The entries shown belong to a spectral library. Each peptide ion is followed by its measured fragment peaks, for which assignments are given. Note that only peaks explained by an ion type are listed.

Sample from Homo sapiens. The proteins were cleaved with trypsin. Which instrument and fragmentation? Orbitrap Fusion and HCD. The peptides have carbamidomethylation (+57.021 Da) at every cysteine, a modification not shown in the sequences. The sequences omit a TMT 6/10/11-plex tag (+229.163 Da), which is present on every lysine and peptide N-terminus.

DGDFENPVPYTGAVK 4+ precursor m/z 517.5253
120.080 37 imm F
136.075 15 imm Y
159.076 4 internal-TG
169.133 13 internal-PV-CO
197.129 5 internal-PV
212.103 3 internal-NP
226.082 5 internal-EN-H2O
230.170 28 cleaved tag
233.128 27 internal-PY-CO
238.176 6 y2++
244.093 4 internal-EN
249.124 2 internal-FE-CO
261.123 11 internal-PY
277.118 3 internal-FE
311.171 4 internal-NPV
322.138 2 internal-YTG
344.159 8 internal-PYT-H2O
345.197 17 b1
362.171 4 internal-PYT
376.275 100 y1
419.191 4 internal-PYTG
473.780 4 y7-H2O++
475.343 44 y2
482.785 3 y7++
546.383 9 y3
603.404 18 y4
636.320 7 a4
664.313 25 b4
704.451 14 y5
765.360 7 a5
793.357 26 b5
867.518 5 y6
879.400 5 a6
890.382 6 b6-NH3
907.398 37 b6
964.557 7 y7
1004.453 6 b7
1075.527 3 a8
1086.497 6 b8-NH3
1103.520 7 b8
Certainty: very strong, 99%

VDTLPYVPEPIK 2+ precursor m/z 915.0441
136.075 15 imm Y
183.149 5 internal-LP-CO
199.108 4 internal-PE-CO
211.144 5 internal-LP
227.101 9 internal-PE
230.169 100 cleaved tag
233.128 7 internal-PY-CO
261.123 14 internal-PY
301.242 15 a1
324.155 5 internal-PEP
329.236 17 b1
360.192 8 internal-PYV
376.274 58 y1
444.262 52 b2
489.357 5 y2
517.317 13 a3
527.304 9 b3-H2O
545.311 64 b3
586.410 79 y3
630.401 22 a4
640.386 10 b4-H2O
658.395 61 b4
715.449 6 y4
755.451 10 b5
812.506 81 y5
890.515 10 a6
911.581 11 y6
918.510 35 b6
989.586 9 a7
1017.575 23 b7
1171.690 26 y8
1243.676 4 b9
Certainty: very strong, 99%

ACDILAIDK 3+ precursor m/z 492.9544
230.170 94 cleaved tag
273.210 17 a1
301.207 71 b1
376.275 99 y1
461.236 8 b2
491.301 57 y2
576.262 100 b3
604.385 24 y3
675.419 35 y4
689.347 49 b4
802.428 22 b5
873.468 9 b6
Certainty: very strong, 99%

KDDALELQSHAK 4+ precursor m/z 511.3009
181.108 2 internal-HA-CO
185.128 2 internal-AL
197.103 5 internal-SH-CO
209.102 2 internal-HA
225.097 5 internal-SH
230.170 17 cleaved tag
242.149 2 internal-LQ
292.689 21 y3++
294.217 2 b1++
336.206 9 y4++
351.730 11 b2++
376.275 35 y1
391.229 3 y5-H2O++
409.244 36 b3++
444.763 23 b4++
447.312 75 y2
501.305 34 b5++
506.799 5 p-H2O++++
507.050 3 p-H2O++++ isotope
565.825 100 b6++
584.371 19 y3
622.367 28 b7++
653.393 3 y4-H2O
671.402 17 y4
686.394 16 b8++
720.909 6 b9-H2O++
721.401 6 b9-NH3++
729.918 4 b9++
782.434 4 y5-NH3
817.477 2 b3
1001.595 2 b5
1130.634 7 b6
1243.722 4 b7
Certainty: very strong, 99%

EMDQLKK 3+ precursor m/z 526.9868
230.169 100 cleaved tag
331.216 16 a1
359.209 26 b1
367.268 6 y2++
376.276 26 y1
479.330 9 y4-NH3++
487.842 45 y4++
490.252 9 b2
521.322 9 p-NH3+++
545.357 10 y5++
605.278 54 b3
610.868 13 y6++
733.330 16 b4
846.420 12 b5
Certainty: very strong, 99%

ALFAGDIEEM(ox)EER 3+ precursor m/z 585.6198
120.081 52 imm F
158.092 10 y1-NH3
175.119 40 y1
230.170 77 cleaved tag
244.093 9 internal-AGD
273.211 9 a1
301.207 32 b1
304.161 21 y2
386.300 10 a2
414.291 66 b2
415.196 6 y3-H2O
433.203 18 y3
516.239 16 y4-CH4SO
533.366 10 a3
561.359 73 b3
580.235 8 y4
632.398 22 b4
645.283 34 y5-CH4SO
689.420 19 b5
709.281 14 y5
774.325 52 y6-CH4SO
804.445 100 b6
838.324 18 y6
887.409 9 y7-CH4SO
Certainty: very strong, 99%